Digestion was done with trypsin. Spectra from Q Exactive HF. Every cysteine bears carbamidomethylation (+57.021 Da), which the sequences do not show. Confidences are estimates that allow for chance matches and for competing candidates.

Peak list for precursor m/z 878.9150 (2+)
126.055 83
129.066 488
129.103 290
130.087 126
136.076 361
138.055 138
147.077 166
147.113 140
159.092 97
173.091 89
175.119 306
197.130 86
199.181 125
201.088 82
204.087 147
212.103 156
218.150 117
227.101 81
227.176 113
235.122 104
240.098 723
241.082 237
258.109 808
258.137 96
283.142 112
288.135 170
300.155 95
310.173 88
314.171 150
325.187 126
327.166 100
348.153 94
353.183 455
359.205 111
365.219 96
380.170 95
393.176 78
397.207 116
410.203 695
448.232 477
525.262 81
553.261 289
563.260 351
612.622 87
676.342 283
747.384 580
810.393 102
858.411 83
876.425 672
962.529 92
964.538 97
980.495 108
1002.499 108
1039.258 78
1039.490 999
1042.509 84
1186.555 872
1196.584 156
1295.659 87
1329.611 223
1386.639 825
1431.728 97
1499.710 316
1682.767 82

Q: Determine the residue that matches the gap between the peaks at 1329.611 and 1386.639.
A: Gap of 57.028 observed, consistent with residue mass 57.021 for glycine (G).

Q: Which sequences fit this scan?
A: EQLGE[Methyl]FYEALDCLR (confidence 0.90)

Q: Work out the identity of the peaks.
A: 136.076 [immonium Y], 173.091 [int GE[Methyl]-CO], 175.119 [y1], 201.088 [int GE[Methyl]], 240.098 [b2-H2O], 241.082 [b2-NH3], 258.109 [b2], 300.155 [int ALD], 314.171 [int LGE[Methyl]], 348.153 [int GE[Methyl]F], 353.183 [b3-H2O], 410.203 [b4-H2O], 448.232 [y3], 553.261 [b5-H2O], 563.260 [y4], 676.342 [y5], 747.384 [y6], 858.411 [y7-H2O], 876.425 [y7], 1039.490 [y8], 1186.555 [y9], 1329.611 [y10], 1386.639 [y11], 1499.710 [y12]

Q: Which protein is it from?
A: Alpha-1-acid glycoprotein 1 (ORM1, P02763), residues 154 to 167.

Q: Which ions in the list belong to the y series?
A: y1, y3, y4, y5, y6, y7, y8, y9, y10, y11 and y12.

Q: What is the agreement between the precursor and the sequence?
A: Compared with the calculated m/z (878.9142), the error amounts to +0.9 ppm.